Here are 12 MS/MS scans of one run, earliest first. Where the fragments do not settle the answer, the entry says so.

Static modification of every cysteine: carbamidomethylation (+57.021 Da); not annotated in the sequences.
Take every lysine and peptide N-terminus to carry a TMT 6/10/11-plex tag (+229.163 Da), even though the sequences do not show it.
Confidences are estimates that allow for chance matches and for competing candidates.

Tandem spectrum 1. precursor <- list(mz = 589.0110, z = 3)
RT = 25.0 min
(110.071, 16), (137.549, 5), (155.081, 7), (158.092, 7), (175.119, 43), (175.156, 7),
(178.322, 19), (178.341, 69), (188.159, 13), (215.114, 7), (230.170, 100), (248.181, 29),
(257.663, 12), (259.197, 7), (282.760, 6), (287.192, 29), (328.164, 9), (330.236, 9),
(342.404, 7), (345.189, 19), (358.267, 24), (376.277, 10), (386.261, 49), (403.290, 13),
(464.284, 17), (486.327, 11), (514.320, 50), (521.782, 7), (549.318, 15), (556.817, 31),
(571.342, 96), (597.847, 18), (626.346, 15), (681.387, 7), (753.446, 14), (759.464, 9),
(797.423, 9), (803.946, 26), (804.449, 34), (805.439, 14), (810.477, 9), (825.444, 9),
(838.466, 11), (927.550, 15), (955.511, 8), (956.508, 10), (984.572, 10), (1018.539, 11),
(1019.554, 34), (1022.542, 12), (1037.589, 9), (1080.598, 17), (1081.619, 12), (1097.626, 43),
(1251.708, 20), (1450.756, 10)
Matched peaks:
y1+ 175.12
y3+ 345.19
y5+ 759.46
y7+ 927.55
y7++ 464.28
y8+ 984.57
y9+ 1097.63
y9++ 549.32
y10++ 597.85
y11+ 1251.71
y11++ 626.35
b1+ 287.19
b2+ 386.26
b3+ 514.32
b4+ 571.34
b7+ 838.47
y1-NH3+ 158.09
y2-NH3+ 215.11
y3-NH3+ 328.16
y9-NH3+ 1080.60
a1+ 259.20
a2+ 358.27
a3+ 486.33
int. GP 155.08
int. P(ox)GPAGK 753.45
whole tag 230.17
Leading candidate: GVQGPP(ox)GPAGKP(ox)GR (0.75)

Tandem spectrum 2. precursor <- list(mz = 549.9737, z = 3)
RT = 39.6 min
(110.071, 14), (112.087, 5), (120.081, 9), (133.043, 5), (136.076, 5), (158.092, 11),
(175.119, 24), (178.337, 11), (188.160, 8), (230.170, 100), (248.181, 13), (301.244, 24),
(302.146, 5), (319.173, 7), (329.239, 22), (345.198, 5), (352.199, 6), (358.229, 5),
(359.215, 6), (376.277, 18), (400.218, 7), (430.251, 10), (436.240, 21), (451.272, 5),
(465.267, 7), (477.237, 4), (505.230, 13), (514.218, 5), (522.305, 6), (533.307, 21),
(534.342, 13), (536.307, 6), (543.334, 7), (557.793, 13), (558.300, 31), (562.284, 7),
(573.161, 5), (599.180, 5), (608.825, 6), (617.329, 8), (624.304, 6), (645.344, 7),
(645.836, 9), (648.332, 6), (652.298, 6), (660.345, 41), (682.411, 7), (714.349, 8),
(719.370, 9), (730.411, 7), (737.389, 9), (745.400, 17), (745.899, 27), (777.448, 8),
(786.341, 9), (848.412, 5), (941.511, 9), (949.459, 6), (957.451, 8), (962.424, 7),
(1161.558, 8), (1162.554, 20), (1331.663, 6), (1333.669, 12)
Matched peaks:
y1+ 175.12
y3+ 319.17
y5+ 533.31
y6+ 648.33
y7+ 719.37
y8+ 848.41
y9+ 949.46
y12++ 645.34
b1+ 359.22
b2+ 430.25
b3+ 543.33
b6++ 465.27
b8++ 558.30
b9++ 608.83
b12++ 737.39
y1-NH3+ 158.09
y3-NH3+ 302.15
b4-NH3+ 682.41
Imm-R-NH3 112.09
whole tag 230.17
Leading candidate: EALRTEADTISGR (0.90)
Modified residues: only the fixed ones
Monoisotopic mass: 1646.8791 Da
Residues the ladder does not order: S11-G12

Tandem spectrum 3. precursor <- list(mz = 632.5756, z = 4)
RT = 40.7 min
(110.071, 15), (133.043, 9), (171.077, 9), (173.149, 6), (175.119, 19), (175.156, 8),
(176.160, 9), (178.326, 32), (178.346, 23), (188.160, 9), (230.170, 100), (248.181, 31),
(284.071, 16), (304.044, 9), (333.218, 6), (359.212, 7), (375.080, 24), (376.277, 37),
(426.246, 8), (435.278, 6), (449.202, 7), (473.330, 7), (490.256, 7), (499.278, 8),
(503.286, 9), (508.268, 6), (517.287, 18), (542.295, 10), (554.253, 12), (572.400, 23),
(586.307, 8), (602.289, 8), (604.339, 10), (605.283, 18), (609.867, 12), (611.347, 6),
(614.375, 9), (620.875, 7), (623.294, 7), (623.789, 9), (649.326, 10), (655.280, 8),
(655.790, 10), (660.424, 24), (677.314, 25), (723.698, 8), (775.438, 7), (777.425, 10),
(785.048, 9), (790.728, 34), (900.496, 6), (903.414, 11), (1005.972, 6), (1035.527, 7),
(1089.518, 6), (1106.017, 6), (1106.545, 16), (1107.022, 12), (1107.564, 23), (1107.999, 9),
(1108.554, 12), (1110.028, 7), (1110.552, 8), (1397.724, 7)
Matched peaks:
y1+ 376.28
y3+ 572.40
y6++ 609.87
y9++ 777.43
y10+++ 542.30
y15+++ 723.70
b1+ 359.21
b3+ 517.29
b4+ 677.31
b6+ 903.41
b3-H2O+ 499.28
Imm-C(cam) 133.04
whole tag 230.17
Leading candidate: EGTCPEAPTDECKPVK with a sodium ion in place of a proton (+21.982 Da); the site is not settled (0.90)

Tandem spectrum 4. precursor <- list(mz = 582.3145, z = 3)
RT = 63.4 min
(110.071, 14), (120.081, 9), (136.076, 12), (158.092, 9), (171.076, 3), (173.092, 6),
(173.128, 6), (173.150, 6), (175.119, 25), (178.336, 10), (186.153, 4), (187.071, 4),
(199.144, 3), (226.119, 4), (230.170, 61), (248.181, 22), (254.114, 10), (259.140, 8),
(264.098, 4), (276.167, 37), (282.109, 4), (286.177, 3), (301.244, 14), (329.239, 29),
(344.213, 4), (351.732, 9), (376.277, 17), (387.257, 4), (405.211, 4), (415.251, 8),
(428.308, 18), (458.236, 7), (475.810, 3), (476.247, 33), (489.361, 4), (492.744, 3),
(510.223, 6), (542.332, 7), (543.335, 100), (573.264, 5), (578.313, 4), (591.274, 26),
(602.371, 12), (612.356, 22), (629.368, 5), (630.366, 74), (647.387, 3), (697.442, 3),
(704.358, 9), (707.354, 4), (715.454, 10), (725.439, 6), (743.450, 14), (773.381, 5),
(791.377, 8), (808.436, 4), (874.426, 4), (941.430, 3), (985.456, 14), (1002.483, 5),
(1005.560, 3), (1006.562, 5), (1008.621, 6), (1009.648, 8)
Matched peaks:
y1+ 175.12
y2+ 276.17
y3+ 405.21
y4+ 476.25
y5+ 591.27
y6+ 704.36
y7+ 773.38
y8+ 874.43
y9+ 1002.48
b1+ 329.24
b2+ 428.31
b3+ 543.34
b4+ 630.37
b5+ 743.45
y1-NH3+ 158.09
y2-NH3+ 259.14
y4-H2O+ 458.24
y5-H2O+ 573.26
y9-NH3+ 985.46
y9-H2O++ 492.74
b4-H2O+ 612.36
b5-H2O+ 725.44
a1+ 301.24
a4+ 602.37
a5+ 715.45
int. TS(-h2o) 171.08
int. DA 187.07
whole tag 230.17
Leading candidate: VVDSLQTS(-h2o)LDAETR (0.45); or VVDSLQT(-h2o)SLDAETR (0.45)
The doubt is over which residue is modified.

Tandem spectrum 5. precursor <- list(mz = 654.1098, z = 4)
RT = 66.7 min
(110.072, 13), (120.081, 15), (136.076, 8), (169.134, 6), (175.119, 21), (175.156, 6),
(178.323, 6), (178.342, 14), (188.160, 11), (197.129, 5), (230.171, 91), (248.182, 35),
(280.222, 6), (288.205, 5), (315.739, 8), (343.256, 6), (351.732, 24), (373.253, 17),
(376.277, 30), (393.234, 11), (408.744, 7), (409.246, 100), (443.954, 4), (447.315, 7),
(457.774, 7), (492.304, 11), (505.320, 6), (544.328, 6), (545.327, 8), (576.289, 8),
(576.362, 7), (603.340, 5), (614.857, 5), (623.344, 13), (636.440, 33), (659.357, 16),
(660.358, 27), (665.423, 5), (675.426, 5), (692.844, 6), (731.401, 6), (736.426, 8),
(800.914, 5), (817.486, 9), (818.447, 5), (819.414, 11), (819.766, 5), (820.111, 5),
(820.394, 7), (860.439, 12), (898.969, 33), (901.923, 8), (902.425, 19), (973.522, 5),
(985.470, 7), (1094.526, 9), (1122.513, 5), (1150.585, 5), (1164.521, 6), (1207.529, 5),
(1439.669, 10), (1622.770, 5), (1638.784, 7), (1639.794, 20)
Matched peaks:
y1+ 376.28
y2+ 505.32
y3+ 576.36
y4+ 675.43
y6+ 973.52
y12++ 800.91
y14++ 898.97
b2++ 351.73
b3+ 817.49
b3++ 409.25
b4++ 457.77
b7++ 614.86
Imm-F 120.08
whole tag 230.17
Leading candidate: KDDPVTNLNNAFEVAEK plus a sodium ion in place of a proton (+21.982 Da), site not determined (0.90)

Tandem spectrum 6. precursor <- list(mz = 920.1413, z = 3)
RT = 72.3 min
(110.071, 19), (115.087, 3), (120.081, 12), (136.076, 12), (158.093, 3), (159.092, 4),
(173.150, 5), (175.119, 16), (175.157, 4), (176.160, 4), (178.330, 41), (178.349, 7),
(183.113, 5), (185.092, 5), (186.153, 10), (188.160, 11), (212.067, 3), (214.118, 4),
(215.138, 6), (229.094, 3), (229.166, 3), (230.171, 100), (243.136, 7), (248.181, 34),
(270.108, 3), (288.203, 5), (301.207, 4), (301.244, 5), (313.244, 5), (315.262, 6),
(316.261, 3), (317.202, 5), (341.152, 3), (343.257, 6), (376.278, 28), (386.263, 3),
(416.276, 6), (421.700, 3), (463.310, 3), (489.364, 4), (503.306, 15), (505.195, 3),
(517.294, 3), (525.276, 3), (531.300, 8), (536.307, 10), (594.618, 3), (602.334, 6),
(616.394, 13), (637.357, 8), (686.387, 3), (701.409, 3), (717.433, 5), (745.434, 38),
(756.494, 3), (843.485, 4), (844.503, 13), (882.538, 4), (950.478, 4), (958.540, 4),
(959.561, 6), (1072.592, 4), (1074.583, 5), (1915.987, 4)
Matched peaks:
y1+ 376.28
y2+ 536.31
y3+ 637.36
b1+ 317.20
b2+ 416.28
b3+ 503.31
b4+ 616.39
b5+ 745.43
b6+ 844.50
b7+ 958.54
b8+ 1072.59
Imm-Y 136.08
whole tag 230.17
Leading candidate: SVSLEVNNLELEDTANYTCK selected as M+1 (0.98)
Modified residues: only the fixed ones
Monoisotopic mass: 2756.3944 Da
Residues the ladder does not order: L9-Y17

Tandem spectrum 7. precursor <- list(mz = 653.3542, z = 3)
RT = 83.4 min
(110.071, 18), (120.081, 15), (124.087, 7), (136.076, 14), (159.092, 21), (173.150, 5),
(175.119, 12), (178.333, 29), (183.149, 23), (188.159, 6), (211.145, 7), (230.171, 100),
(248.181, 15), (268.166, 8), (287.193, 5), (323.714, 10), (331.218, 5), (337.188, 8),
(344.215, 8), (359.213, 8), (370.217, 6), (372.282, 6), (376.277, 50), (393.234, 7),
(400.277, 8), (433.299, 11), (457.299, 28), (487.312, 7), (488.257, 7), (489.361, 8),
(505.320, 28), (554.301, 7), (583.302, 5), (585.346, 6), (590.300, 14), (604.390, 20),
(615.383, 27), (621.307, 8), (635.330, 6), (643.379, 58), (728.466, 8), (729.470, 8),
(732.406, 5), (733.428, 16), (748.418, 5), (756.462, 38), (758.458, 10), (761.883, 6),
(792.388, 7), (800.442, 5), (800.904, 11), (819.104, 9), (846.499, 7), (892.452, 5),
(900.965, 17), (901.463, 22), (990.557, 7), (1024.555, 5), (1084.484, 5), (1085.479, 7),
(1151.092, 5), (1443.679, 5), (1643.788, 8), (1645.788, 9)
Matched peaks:
y1+ 376.28
y7+ 1024.56
b1+ 359.21
b2+ 488.26
b3+ 635.33
a1+ 331.22
Imm-F 120.08
Imm-W 159.09
whole tag 230.17
Leading candidate: EEFWLGLDNLNK + a sodium ion in place of a proton (+21.982 Da) (site open) (0.40)

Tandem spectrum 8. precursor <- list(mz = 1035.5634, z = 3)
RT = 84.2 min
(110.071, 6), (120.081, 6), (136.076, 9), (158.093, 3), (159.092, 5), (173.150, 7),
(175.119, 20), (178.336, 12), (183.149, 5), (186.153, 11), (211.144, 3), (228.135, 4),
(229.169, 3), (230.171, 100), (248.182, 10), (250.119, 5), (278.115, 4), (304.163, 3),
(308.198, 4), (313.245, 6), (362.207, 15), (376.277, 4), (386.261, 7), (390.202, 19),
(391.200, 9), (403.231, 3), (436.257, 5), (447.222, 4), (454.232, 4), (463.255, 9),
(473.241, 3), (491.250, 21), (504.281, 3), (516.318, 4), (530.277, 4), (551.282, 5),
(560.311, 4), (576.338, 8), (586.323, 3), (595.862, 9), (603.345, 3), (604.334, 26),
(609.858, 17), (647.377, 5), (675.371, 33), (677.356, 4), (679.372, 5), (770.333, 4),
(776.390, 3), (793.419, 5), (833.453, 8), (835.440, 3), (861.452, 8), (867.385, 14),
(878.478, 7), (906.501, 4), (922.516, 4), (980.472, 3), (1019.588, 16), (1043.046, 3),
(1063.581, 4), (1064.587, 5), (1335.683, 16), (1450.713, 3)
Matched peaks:
y1+ 175.12
y2+ 304.16
y3+ 403.23
y4+ 516.32
y5+ 679.37
y6+ 793.42
y7+ 906.50
y8+ 1019.59
y12+ 1335.68
y13+ 1450.71
b1+ 390.20
b2+ 491.25
b3+ 604.33
b4+ 675.37
b5+ 861.45
b6++ 609.86
b15++ 1043.05
y1-NH3+ 158.09
y6-NH3+ 776.39
b2-H2O+ 473.24
b3-H2O+ 586.32
a1+ 362.21
a2+ 463.26
a3+ 576.34
a4+ 647.38
a5+ 833.45
int. PL-CO 183.15
int. PL 211.14
int. IN 228.14
int. NY-CO 250.12
int. NY 278.12
int. PPL 308.20
int. INY 391.20
int. PPLQ 436.26
int. PLQD 454.23
int. IINY 504.28
int. PPLQD 551.28
Imm-Y 136.08
Imm-W 159.09
whole tag 230.17
Leading candidate: CTLAWKPPLQDGGSDIINYIVER selected as M+1 (0.99)
Modified residues: only the fixed ones
Monoisotopic mass: 3102.6578 Da
Residues the ladder does not order: P7-Q10, G12-D15

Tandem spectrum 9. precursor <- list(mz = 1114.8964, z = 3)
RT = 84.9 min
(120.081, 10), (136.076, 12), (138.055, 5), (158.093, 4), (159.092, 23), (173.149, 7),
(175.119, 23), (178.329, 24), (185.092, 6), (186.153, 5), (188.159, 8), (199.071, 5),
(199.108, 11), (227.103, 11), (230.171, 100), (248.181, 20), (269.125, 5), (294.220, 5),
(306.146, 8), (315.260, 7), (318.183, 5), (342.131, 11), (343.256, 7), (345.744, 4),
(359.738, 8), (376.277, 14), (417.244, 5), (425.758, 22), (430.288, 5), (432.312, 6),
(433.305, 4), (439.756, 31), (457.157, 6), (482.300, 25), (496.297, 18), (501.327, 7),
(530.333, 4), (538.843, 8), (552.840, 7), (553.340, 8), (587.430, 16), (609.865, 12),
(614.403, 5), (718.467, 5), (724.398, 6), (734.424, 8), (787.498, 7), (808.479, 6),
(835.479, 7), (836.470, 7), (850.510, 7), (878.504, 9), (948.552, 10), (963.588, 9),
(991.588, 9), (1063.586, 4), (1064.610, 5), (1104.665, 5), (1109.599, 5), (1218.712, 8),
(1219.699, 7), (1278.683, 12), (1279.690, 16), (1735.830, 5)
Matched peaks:
y1+ 175.12
y3+ 417.24
y4+ 530.33
y6+ 734.42
y7+ 835.48
y8+ 948.55
y12+ 1278.68
b1+ 587.43
b1++ 294.22
b2+ 718.47
b2++ 359.74
b3+ 878.50
b3++ 439.76
b4+ 991.59
b4++ 496.30
b5+ 1104.67
b5++ 552.84
b6+ 1218.71
b6++ 609.87
y1-NH3+ 158.09
a3+ 850.51
a4+ 963.59
int. TGF 306.15
int. GFI 318.18
int. DPE 342.13
int. DPED 457.16
Imm-F 120.08
Imm-W 159.09
whole tag 230.17
b5++ iso1 553.34
y12+ iso1 1279.69
Leading candidate: KMCLLNWSDPEDDGGSEITGFIIER selected as M+2 (0.99)
Modified residues: only the fixed ones
Monoisotopic mass: 3339.6521 Da
Residues the ladder does not order: W7-D13, G14-E17, G20-F21, I23-E24

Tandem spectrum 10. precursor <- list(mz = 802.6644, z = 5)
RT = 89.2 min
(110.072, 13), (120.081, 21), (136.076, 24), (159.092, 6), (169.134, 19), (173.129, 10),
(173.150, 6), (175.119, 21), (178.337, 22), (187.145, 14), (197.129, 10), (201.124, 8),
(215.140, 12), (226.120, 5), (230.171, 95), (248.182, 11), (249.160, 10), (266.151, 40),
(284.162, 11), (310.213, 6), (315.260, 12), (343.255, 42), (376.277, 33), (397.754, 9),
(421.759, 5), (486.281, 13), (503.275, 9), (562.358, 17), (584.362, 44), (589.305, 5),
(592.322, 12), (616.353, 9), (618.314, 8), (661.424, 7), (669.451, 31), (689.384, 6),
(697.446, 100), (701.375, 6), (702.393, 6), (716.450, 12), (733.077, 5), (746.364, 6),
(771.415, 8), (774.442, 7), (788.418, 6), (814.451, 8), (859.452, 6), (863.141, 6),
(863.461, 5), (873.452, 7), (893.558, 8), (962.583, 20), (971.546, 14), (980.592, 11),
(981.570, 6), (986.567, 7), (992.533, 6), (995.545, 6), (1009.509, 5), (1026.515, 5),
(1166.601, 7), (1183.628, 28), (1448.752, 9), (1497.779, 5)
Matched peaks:
y1+ 175.12
y4++ 421.76
y5+ 971.55
y5++ 486.28
y7+ 1183.63
y7++ 592.32
y10+ 1497.78
y17+++ 863.14
b1+ 343.26
b4+ 584.36
b5+ 697.45
b7+ 893.56
b8+ 980.59
y7-NH3+ 1166.60
b8-H2O+ 962.58
a1+ 315.26
a5+ 669.45
int. PV-CO 169.13
int. SL-CO 173.13
int. LT-CO 187.15
int. PV 197.13
int. SL 201.12
int. LT 215.14
int. PVS-H2O 266.15
int. PVS 284.16
int. LPV 310.21
int. DNNK 701.38
Imm-F 120.08
Imm-Y 136.08
whole tag 230.17
Leading candidate: LPSGLPVSLLTLYLDNNKISNIPDEYFKR selected as M+2 (0.75); or LPSGLPVSLLTLYLDN(deam)NKISNIPDEYFKR selected as M+1 (0.05)
The extra dalton could be deamidation or an isotope peak.

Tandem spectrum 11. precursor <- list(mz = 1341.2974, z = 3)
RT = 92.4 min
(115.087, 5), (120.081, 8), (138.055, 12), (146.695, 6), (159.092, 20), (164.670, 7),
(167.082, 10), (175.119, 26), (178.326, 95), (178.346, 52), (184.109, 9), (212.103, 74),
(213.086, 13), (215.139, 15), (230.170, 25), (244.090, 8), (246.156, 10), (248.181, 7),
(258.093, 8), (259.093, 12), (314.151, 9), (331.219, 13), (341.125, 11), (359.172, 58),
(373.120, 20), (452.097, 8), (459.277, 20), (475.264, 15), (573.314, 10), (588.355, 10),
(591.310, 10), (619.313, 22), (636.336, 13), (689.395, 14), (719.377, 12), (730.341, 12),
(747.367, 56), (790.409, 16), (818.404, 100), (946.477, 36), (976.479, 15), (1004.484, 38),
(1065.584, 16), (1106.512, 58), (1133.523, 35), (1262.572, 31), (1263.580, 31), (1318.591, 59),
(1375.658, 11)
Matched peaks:
y1+ 175.12
y2+ 246.16
y4+ 475.26
y6+ 689.40
y8+ 946.48
y9+ 1106.51
y11+ 1318.59
b1+ 331.22
b2+ 459.28
b3+ 619.31
b4+ 747.37
b5+ 818.40
b6+ 1004.48
b7+ 1133.52
b8+ 1262.57
b9+ 1375.66
b4-NH3+ 730.34
a3+ 591.31
a4+ 719.38
a5+ 790.41
int. PN-CO 184.11
int. PN 212.10
int. PD 213.09
int. TL 215.14
int. CP 258.09
int. EE 259.09
int. PNF 359.17
int. PDC 373.12
Imm-F 120.08
Imm-W 159.09
whole tag 230.17
b8+ iso1 1263.58
Leading candidate: TQCQAWEELEDQLPNFLEELPDCPCTLTQAR selected as M+1 (0.95)
Modified residues: only the fixed ones
Monoisotopic mass: 4019.8542 Da
Residues the ladder does not order: E10-L20, P21-D22, P24-C25, T26-L27, T28-Q29

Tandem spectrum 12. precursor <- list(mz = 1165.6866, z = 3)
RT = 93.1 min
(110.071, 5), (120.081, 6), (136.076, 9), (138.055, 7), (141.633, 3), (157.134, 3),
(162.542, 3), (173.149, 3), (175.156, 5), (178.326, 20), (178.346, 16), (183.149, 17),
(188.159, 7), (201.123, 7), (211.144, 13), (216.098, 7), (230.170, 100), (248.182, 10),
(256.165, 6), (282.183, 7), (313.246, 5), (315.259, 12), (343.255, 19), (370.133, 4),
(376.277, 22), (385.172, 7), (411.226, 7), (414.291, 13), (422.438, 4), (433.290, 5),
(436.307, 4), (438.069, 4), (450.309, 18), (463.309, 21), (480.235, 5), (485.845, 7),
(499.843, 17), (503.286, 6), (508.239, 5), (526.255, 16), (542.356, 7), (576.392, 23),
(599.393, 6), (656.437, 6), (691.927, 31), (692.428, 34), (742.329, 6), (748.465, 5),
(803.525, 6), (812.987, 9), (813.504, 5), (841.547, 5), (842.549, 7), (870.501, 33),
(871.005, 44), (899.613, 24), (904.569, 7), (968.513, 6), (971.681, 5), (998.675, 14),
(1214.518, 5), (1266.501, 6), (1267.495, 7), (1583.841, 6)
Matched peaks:
y1+ 376.28
y2+ 463.31
y3+ 576.39
y5+ 803.53
y6+ 904.57
b1+ 343.26
b2+ 414.29
b3+ 542.36
b4+ 899.61
b4++ 450.31
b5+ 998.68
b5++ 499.84
b9++ 691.93
b10++ 748.47
b11++ 812.99
b12++ 870.50
a1+ 315.26
int. PLA 282.18
int. PTAD 385.17
int. PLAE 411.23
int. PLAED 526.26
whole tag 230.17
b9++ iso1 692.43
b12++ iso1 871.01
Leading candidate: LAQKVPTADLEDVLPLAEDITNILSK selected as M+1 (0.99)
Modified residues: only the fixed ones
Monoisotopic mass: 3493.0263 Da
Residues the ladder does not order: P6-D9, V13-I20, N22-I23

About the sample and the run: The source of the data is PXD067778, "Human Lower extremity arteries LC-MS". Sample species: Homo sapiens. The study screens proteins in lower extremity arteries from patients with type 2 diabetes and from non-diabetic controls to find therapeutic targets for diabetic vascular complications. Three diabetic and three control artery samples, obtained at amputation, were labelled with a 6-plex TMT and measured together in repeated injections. Sample details: material: lower extremity artery. Protein cleavage by trypsin. Setup: TripleTOF 5600, HCD.